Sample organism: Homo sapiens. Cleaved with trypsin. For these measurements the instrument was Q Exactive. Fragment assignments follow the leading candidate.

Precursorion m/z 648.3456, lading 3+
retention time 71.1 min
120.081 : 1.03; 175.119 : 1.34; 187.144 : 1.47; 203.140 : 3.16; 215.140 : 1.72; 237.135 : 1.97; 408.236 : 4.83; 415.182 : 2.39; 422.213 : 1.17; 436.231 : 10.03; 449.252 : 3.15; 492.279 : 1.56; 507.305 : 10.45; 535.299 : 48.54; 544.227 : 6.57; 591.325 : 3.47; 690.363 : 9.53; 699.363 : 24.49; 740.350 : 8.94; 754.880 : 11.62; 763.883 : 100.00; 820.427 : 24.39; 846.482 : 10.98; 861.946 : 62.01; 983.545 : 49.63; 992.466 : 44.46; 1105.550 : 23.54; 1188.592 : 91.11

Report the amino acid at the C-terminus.
It is alanine (A).

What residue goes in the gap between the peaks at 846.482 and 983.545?
Delta = 137.063; match: histidine (H) (residue mass 137.059).

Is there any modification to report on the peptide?
None.

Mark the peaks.
TL-CO internal at 187.14 | y2 at 203.14 | TL internal at 215.14 | HV internal at 237.14 | a4 at 408.24 | PTSE internal at 415.18 | GQHV internal at 422.21 | b4 at 436.23 | PTLH internal at 449.25 | b9 2+ at 492.28 | a5 at 507.31 | b5 at 535.30 | PTSEE internal at 544.23 | b11 2+ at 591.33 | b13-H2O 2+ at 690.36 | b13 2+ at 699.36 | b14-H2O 2+ at 754.88 | b14 2+ at 763.88 | b15 2+ at 820.43 | b8 at 846.48 | b16-H2O 2+ at 861.95 | b9 at 983.55

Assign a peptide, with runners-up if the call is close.
LGQHVPTLHPTSEELTIA - 99%

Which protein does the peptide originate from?
Small COPII coat GTPase SAR1A (SAR1A, Q9NR31), residues 50 to 67 (not unique: other genes encoding it, 1).

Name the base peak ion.
At m/z 763.883: b14 2+, corresponding to the first 14 residues (LGQHVPTLHPTSEE), charge 2+.

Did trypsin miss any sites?
There are none.